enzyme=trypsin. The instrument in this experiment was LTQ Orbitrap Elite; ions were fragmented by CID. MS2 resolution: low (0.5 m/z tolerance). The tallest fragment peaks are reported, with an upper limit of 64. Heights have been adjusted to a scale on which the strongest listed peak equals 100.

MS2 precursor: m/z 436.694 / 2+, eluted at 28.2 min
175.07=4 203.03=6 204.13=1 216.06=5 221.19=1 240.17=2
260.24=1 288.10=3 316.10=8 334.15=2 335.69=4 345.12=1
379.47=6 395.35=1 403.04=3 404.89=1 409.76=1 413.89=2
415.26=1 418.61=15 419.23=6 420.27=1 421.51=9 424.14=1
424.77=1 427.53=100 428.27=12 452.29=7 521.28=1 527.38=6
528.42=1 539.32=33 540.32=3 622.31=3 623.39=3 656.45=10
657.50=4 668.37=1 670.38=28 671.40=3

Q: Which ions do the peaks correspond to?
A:
- 175.07: a2
- 203.03: b2
- 316.10: b3-H2O
- 335.69: y6^2
- 379.47: y7^2
- 427.53: precursor-H2O^2
- 452.29: y4
- 539.32: y5
- 540.32: y5 13C
- 670.38: y6
- 671.40: y6 13C

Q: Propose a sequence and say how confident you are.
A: DSMSGTFK (0.99)

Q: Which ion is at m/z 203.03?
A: That peak, m/z 203.03, is b2: the first 2 residues (DS), charge 1+.

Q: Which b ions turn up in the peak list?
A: b2.